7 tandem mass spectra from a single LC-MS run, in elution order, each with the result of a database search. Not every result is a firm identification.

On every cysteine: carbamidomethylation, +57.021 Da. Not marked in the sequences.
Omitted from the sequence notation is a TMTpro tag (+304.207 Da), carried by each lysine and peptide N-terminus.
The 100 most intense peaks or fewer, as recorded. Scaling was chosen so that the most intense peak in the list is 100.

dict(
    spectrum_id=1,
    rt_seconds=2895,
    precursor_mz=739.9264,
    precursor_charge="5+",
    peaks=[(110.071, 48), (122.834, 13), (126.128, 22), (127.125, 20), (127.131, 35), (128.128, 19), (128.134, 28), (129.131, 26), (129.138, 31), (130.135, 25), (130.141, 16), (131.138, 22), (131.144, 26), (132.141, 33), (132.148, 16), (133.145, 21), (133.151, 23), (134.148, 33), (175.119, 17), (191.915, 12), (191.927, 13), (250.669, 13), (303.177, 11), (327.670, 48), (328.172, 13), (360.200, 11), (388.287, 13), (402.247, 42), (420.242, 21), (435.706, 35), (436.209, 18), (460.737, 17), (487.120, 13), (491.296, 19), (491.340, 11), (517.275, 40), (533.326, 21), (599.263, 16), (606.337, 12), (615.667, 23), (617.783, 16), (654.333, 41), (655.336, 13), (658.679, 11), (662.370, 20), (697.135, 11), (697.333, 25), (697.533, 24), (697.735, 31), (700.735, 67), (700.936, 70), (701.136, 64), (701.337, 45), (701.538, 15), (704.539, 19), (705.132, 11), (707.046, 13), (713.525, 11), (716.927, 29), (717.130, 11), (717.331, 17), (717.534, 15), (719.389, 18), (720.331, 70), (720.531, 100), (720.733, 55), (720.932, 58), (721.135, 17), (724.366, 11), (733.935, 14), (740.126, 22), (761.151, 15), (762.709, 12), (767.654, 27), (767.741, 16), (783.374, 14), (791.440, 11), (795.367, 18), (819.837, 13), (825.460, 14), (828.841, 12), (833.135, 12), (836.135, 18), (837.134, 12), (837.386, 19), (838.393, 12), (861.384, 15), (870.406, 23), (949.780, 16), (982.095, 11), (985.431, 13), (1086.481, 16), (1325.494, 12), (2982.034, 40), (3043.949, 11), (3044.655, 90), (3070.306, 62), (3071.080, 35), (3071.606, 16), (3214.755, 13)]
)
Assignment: DLEGNSLKDS[+79.9663]GHEES[+79.9663]DQTDSEHDVQR
Match probability: 95%
Explained intensity: 49% | Protein: Protocadherin-19 (Pcdh19, Q80TF3) | Residues the ladder does not order: N5-Q17
Peak identities: 175.119 y1, 303.177 y2, 402.247 y3, 517.275 y4, 654.333 y5, 327.670 y5^2+, 783.374 y6, 870.406 y7, 435.706 y7^2+, 985.431 y8, 1086.481 y9, 420.242 b1, 533.326 b2, 662.370 b3, 719.389 b4, 599.263 y10-17^2+, 828.841 y14-98^2+, 825.460 b10-98^2+, 720.331 precursor-98^5+, 110.071 H immonium, 126.128 reporter ion, 127.125 reporter ion, 127.131 reporter ion, 128.128 reporter ion, 128.134 reporter ion, 129.131 reporter ion, 129.138 reporter ion, 130.135 reporter ion, 130.141 reporter ion, 131.138 reporter ion, 131.144 reporter ion, 132.141 reporter ion, 132.148 reporter ion, 133.145 reporter ion, 133.151 reporter ion, 134.148 reporter ion, 328.172 y5^2+ isotope, 436.209 y7^2+ isotope, 655.336 y5 isotope, 720.531 precursor-98^5+ isotope, 720.733 precursor-98^5+ 2nd isotope, 720.932 precursor-98^5+ 3rd isotope

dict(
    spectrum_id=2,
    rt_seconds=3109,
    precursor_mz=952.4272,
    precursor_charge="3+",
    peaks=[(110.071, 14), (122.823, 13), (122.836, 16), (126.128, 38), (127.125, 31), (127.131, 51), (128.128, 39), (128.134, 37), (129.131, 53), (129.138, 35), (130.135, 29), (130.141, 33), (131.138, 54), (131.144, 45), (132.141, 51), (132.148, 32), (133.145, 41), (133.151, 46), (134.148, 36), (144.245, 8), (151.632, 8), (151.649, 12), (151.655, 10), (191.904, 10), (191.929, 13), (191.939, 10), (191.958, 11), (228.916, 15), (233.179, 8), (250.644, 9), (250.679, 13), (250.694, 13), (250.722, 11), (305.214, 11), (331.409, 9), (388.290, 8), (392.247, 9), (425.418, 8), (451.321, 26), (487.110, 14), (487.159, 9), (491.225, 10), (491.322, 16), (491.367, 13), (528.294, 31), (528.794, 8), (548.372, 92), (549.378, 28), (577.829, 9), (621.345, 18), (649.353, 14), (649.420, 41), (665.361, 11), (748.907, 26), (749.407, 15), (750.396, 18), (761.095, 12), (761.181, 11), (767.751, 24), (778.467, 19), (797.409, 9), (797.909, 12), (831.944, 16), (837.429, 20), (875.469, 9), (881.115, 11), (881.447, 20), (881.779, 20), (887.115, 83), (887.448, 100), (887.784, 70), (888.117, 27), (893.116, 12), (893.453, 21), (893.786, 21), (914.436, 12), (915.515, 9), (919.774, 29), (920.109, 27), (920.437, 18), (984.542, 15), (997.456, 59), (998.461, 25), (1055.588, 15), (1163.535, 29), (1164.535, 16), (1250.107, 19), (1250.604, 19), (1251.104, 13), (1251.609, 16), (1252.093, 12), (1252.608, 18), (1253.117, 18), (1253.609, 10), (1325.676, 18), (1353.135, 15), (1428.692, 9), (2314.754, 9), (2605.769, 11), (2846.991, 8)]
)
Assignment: SQETSCPS[+79.9663]PASSVAS[+79.9663]HETPK
Match probability: 95%
Explained intensity: 57% | Protein: Synergin gamma (Synrg, Q5SV85) | Residues the ladder does not order: Q2-E3, P7-S15
Peak identities: 451.321 y1, 548.372 y2, 649.420 y3, 778.467 y4, 915.515 y5, 392.247 b1, 649.353 b3, 750.396 b4, 837.429 b5, 997.456 b6, 984.542 y6-98, 1055.588 y7-98, 528.294 y7-98^2+, 577.829 y8-98^2+, 748.907 y12-98^2+, 1163.535 b8-98, 621.345 a3, 919.774 precursor-98^3+, 110.071 H immonium, 305.214 whole tag, 126.128 reporter ion, 127.125 reporter ion, 127.131 reporter ion, 128.128 reporter ion, 128.134 reporter ion, 129.131 reporter ion, 129.138 reporter ion, 130.135 reporter ion, 130.141 reporter ion, 131.138 reporter ion, 131.144 reporter ion, 132.141 reporter ion, 132.148 reporter ion, 133.145 reporter ion, 133.151 reporter ion, 134.148 reporter ion, 528.794 y7-98^2+ isotope, 549.378 y2 isotope, 749.407 y12-98^2+ isotope, 920.109 precursor-98^3+ isotope, 920.437 precursor-98^3+ 2nd isotope, 998.461 b6 isotope, 1164.535 b8-98 isotope

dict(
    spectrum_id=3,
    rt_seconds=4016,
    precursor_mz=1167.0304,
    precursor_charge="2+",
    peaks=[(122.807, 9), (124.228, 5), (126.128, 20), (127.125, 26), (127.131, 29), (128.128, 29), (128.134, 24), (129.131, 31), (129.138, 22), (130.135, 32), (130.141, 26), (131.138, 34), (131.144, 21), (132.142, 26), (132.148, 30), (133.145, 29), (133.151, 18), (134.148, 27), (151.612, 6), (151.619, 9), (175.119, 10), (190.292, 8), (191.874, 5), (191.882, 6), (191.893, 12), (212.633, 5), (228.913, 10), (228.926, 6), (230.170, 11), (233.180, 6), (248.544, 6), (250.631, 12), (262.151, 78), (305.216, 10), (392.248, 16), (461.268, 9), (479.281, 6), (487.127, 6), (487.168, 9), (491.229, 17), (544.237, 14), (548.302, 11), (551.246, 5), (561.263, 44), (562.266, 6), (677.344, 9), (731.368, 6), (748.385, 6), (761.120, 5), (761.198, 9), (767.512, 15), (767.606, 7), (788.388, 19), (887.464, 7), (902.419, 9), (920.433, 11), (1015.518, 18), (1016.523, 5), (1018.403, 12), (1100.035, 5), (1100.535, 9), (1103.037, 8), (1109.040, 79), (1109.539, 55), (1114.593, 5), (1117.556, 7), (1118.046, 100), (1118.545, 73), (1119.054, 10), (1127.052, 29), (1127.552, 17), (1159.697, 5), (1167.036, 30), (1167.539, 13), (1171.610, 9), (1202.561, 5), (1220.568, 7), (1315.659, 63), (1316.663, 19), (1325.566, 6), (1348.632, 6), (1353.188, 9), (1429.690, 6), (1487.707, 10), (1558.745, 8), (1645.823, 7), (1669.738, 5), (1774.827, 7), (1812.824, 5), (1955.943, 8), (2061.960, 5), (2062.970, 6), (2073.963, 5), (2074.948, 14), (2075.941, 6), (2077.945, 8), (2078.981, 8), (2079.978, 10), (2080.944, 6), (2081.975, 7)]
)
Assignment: SSS[+79.9663]EAGDGSGVGAVGGIPSDSR
Match probability: 75%
Lower-ranked matches: SS[+79.9663]SEAGDGSGVGAVGGIPSDSR - 20%
Protein: Tyrosine-protein kinase receptor TYRO3 (Tyro3, P55144)
Peak identities, taking the likeliest candidate: 175.119 y1, 262.151 y2, 561.263 y5, 731.368 y7, 788.388 y8, 887.464 y9, 1015.518 y11, 1114.593 y12, 1171.610 y13, 1315.659 y15, 1487.707 y17, 1558.745 y18, 392.248 b1, 479.281 b2, 1018.403 b7, 544.237 y5-17, 461.268 b2-18, 548.302 b3-98, 677.344 b4-98, 748.385 b5-98, 920.433 b7-98, 1220.568 b11-98, 1348.632 b13-98, 1118.046 precursor-98^2+, 1167.036 precursor^2+, 305.216 whole tag, 126.128 reporter ion, 127.125 reporter ion, 127.131 reporter ion, 128.128 reporter ion, 128.134 reporter ion, 129.131 reporter ion, 129.138 reporter ion, 130.135 reporter ion, 130.141 reporter ion, 131.138 reporter ion, 131.144 reporter ion, 132.142 reporter ion, 132.148 reporter ion, 133.145 reporter ion, 133.151 reporter ion, 134.148 reporter ion, 562.266 y5 isotope, 1016.523 y11 isotope, 1118.545 precursor-98^2+ isotope, 1119.054 precursor-98^2+ 2nd isotope, 1167.539 precursor^2+ isotope, 1316.663 y15 isotope

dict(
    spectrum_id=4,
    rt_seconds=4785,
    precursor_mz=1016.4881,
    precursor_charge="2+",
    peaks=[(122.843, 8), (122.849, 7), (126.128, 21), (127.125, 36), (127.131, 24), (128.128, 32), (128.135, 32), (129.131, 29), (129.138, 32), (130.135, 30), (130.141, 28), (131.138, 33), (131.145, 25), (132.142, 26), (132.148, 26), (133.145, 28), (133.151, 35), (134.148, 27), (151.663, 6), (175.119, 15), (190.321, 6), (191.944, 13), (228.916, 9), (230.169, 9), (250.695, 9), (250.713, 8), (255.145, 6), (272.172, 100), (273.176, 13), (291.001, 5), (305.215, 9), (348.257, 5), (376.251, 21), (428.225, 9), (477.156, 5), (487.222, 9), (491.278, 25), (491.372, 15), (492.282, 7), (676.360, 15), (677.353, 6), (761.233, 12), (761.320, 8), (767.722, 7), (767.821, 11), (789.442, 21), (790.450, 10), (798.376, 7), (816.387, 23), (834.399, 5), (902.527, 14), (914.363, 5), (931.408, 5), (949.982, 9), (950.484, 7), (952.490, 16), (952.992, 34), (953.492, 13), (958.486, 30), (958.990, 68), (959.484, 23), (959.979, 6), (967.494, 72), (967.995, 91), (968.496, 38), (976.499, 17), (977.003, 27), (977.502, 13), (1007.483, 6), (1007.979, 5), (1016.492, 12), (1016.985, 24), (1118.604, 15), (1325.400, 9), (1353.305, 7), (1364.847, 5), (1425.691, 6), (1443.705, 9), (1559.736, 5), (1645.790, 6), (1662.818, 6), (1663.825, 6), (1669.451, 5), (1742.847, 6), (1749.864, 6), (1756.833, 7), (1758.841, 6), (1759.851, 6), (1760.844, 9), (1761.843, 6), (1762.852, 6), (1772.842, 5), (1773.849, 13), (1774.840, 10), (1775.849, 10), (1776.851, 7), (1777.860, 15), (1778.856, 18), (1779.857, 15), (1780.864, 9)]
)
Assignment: ADANLLTDTGTESS[+79.9663]PR
Match probability: 98%
Explained intensity: 61% | Protein: Exosome complex component RRP46 (Exosc5, Q9CRA8) | Residues the ladder does not order: A3-N4, T7-D8, T9-S14
Peak identities: 175.119 y1, 272.172 y2, 914.363 y8, 376.251 b1, 491.278 b2, 676.360 b4, 789.442 b5, 902.527 b6, 1118.604 b8, 255.145 y2-17, 428.225 y4-98, 816.387 y8-98, 931.408 y9-98, 1443.705 y14-98, 1662.818 b14-98, 348.257 a1, 967.494 precursor-98^2+, 1007.483 precursor-18^2+, 305.215 whole tag, 126.128 reporter ion, 127.125 reporter ion, 127.131 reporter ion, 128.128 reporter ion, 128.135 reporter ion, 129.131 reporter ion, 129.138 reporter ion, 130.135 reporter ion, 130.141 reporter ion, 131.138 reporter ion, 131.145 reporter ion, 132.142 reporter ion, 132.148 reporter ion, 133.145 reporter ion, 133.151 reporter ion, 134.148 reporter ion, 273.176 y2 isotope, 492.282 b2 isotope, 790.450 b5 isotope, 967.995 precursor-98^2+ isotope, 968.496 precursor-98^2+ 2nd isotope, 1007.979 precursor-18^2+ isotope, 1663.825 b14-98 isotope

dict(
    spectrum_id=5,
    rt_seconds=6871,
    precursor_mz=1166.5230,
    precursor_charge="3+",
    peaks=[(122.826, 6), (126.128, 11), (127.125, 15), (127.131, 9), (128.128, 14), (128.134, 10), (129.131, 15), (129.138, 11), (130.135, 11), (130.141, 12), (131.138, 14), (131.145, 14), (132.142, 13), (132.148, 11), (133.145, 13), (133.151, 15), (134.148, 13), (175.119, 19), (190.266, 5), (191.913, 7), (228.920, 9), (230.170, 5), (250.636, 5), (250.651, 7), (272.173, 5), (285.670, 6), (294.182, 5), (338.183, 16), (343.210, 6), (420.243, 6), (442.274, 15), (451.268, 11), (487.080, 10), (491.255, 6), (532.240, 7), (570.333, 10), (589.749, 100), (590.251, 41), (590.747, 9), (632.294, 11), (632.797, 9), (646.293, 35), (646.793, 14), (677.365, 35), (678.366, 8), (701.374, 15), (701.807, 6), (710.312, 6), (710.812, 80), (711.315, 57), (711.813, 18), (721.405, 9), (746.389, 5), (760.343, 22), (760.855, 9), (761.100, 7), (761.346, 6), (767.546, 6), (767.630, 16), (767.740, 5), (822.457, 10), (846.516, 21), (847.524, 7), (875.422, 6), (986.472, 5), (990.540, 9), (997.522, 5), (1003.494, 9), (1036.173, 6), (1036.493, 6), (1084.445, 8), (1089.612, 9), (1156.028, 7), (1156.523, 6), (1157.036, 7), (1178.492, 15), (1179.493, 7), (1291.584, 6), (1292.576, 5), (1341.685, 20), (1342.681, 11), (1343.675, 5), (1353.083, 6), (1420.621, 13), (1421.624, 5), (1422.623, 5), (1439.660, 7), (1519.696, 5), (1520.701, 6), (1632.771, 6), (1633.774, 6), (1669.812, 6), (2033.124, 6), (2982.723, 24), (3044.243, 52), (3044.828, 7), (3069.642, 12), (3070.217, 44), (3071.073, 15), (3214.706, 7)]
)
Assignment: HQMSCDDIEVLSTGT[+79.9663]PLQQES[+79.9663]PELYR
Match probability: 55%
Lower-ranked matches: HQMSCDDIEVLS[+79.9663]TGTPLQQES[+79.9663]PELYR - 20%; HQMSCDDIEVLST[+79.9663]GTPLQQES[+79.9663]PELYR - 20%
Protein: Junctophilin-3 (Jph3, Q9ET77)
Peak identities, taking the likeliest candidate: 175.119 y1, 338.183 y2, 451.268 y3, 677.365 y5, 1439.660 y11, 442.274 b1, 570.333 b2, 285.670 b2^2+, 701.374 b3, 532.240 b6^2+, 1178.492 b7, 589.749 b7^2+, 1291.584 b8, 646.293 b8^2+, 1420.621 b9, 710.812 b9^2+, 1519.696 b10, 760.343 b10^2+, 1632.771 b11, 746.389 y6-98, 875.422 y7-98, 1003.494 y8-98, 1084.445 y8-17, 1341.685 y11-98, 1422.623 y11-17, 701.807 b9-18^2+, 126.128 reporter ion, 127.125 reporter ion, 127.131 reporter ion, 128.128 reporter ion, 128.134 reporter ion, 129.131 reporter ion, 129.138 reporter ion, 130.135 reporter ion, 130.141 reporter ion, 131.138 reporter ion, 131.145 reporter ion, 132.142 reporter ion, 132.148 reporter ion, 133.145 reporter ion, 133.151 reporter ion, 134.148 reporter ion, 590.251 b7^2+ isotope, 590.747 b7^2+ 2nd isotope, 646.793 b8^2+ isotope, 678.366 y5 isotope, 711.315 b9^2+ isotope, 711.813 b9^2+ 2nd isotope, 1179.493 b7 isotope, 1292.576 b8 isotope, 1342.681 y11-98 isotope, 1343.675 y11-98 2nd isotope, 1421.624 b9 isotope, 1520.701 b10 isotope, 1633.774 b11 isotope

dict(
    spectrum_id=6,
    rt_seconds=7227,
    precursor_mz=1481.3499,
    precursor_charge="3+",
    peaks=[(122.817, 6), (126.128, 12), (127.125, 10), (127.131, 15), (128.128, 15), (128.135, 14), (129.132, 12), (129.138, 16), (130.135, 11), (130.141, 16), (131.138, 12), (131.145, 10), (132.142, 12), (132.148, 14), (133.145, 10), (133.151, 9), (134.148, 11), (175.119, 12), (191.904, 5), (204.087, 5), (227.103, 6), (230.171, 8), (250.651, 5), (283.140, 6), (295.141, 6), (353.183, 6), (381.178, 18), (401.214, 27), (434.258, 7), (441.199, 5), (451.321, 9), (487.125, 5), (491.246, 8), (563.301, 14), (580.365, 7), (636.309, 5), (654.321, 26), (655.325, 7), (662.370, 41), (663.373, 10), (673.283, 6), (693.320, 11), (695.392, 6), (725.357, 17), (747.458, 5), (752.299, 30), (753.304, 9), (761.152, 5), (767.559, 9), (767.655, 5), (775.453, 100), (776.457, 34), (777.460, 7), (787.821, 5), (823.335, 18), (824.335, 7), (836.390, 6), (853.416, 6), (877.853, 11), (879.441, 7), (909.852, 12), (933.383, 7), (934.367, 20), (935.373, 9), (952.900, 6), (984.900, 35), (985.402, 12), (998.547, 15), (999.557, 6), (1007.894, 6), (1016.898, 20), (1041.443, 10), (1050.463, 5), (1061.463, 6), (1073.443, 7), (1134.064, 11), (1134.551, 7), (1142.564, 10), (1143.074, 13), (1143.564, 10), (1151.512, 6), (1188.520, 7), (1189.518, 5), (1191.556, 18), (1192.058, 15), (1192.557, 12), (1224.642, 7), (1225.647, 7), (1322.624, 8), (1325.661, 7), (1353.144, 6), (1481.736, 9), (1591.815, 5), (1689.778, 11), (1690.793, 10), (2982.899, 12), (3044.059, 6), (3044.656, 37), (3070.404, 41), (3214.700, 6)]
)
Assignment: EEVIPGS[+79.9663]PEPCPGQQAPGPEPSQPAQELTVQAPSS[+79.9663]PER
Match probability: 90%
Explained intensity: 65% | Protein: Coiled-coil domain-containing protein 86 (Ccdc86, Q9JJ89) | Residues the ladder does not order: P5-E9, P10-A16, P17-Q23, P24-L28, V30-Q31, P33-S35, P36-E37
Peak identities: 175.119 y1, 401.214 y3, 752.299 y6, 823.335 y7, 1050.463 y9, 1151.512 y10, 1689.778 y15, 1191.556 y22^2+, 434.258 b1, 563.301 b2, 662.370 b3, 775.453 b4, 1322.624 b9, 654.321 y6-98, 725.357 y7-98, 853.416 y8-98, 933.383 y8-18, 934.367 y8-17, 1591.815 y15-98, 836.390 y15-18^2+, 1142.564 y22-98^2+, 998.547 b7-98, 1224.642 b9-98, 747.458 a4, 227.103 PE internal, 283.140 PGQ internal, 381.178 PGPE internal, 126.128 reporter ion, 127.125 reporter ion, 127.131 reporter ion, 128.128 reporter ion, 128.135 reporter ion, 129.132 reporter ion, 129.138 reporter ion, 130.135 reporter ion, 130.141 reporter ion, 131.138 reporter ion, 131.145 reporter ion, 132.142 reporter ion, 132.148 reporter ion, 133.145 reporter ion, 133.151 reporter ion, 134.148 reporter ion, 655.325 y6-98 isotope, 663.373 b3 isotope, 753.304 y6 isotope, 776.457 b4 isotope, 777.460 b4 2nd isotope, 824.335 y7 isotope, 935.373 y8-17 isotope, 999.557 b7-98 isotope, 1143.074 y22-98^2+ isotope, 1192.058 y22^2+ isotope, 1192.557 y22^2+ 2nd isotope, 1225.647 b9-98 isotope, 1690.793 y15 isotope

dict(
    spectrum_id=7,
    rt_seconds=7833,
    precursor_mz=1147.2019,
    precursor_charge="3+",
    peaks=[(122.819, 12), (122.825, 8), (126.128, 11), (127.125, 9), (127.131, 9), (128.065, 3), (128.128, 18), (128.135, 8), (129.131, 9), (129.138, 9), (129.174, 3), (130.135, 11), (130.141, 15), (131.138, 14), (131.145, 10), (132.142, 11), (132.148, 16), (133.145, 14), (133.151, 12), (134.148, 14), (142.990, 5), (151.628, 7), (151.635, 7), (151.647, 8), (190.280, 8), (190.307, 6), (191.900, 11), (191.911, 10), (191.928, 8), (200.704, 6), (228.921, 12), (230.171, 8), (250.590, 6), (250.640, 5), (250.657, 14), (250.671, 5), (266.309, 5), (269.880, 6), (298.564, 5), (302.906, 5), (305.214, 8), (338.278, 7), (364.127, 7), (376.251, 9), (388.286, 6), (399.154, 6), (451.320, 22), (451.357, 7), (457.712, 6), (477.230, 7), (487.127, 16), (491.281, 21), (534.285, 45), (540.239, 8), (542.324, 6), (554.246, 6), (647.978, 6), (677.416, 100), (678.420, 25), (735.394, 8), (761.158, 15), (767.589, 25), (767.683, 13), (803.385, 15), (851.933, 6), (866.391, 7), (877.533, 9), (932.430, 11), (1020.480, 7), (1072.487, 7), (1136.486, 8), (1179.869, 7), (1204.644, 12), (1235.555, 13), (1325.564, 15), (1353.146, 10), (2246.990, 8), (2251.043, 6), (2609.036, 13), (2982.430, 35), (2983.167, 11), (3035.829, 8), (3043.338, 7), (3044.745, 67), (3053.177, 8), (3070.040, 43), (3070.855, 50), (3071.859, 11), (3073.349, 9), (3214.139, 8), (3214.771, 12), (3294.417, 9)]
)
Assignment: GGDPGDEM[+15.9949]GVLEVES[+79.9663]PVS[+79.9663]PDDSLPEK
Match probability: 90%
Explained intensity: 41% | Protein: TBC1 domain family member 4 (Tbc1d4, Q8BYJ6) | Residues the ladder does not order: G1-D3, P4-D6, M8-G9, L11-S18, P19-D21, S22-L23, P24-E25
Peak identities: 451.320 y1, 677.416 y3, 877.533 y5, 1204.644 y8, 534.285 b3, 803.385 b6, 932.430 b7, 1136.486 b9, 1235.555 b10, 735.394 y11-98^2+, 1072.487 b9-64, 364.127 S[+79.9663]PV internal, 399.154 PGDE internal, 305.214 whole tag, 126.128 reporter ion, 127.125 reporter ion, 127.131 reporter ion, 128.128 reporter ion, 128.135 reporter ion, 129.131 reporter ion, 129.138 reporter ion, 130.135 reporter ion, 130.141 reporter ion, 131.138 reporter ion, 131.145 reporter ion, 132.142 reporter ion, 132.148 reporter ion, 133.145 reporter ion, 133.151 reporter ion, 134.148 reporter ion, 678.420 y3 isotope

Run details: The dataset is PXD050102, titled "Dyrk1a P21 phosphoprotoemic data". Sample from Mus musculus. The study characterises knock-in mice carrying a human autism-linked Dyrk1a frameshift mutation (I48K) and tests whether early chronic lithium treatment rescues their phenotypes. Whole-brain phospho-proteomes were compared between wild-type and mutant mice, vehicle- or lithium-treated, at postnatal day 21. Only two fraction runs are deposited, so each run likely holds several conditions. Sample conditions: material: whole brain; time: postnatal day 21; extract: phosphopeptide immunoaffinity enrichment. Proteolysis: trypsin. Setup: Orbitrap Fusion, HCD.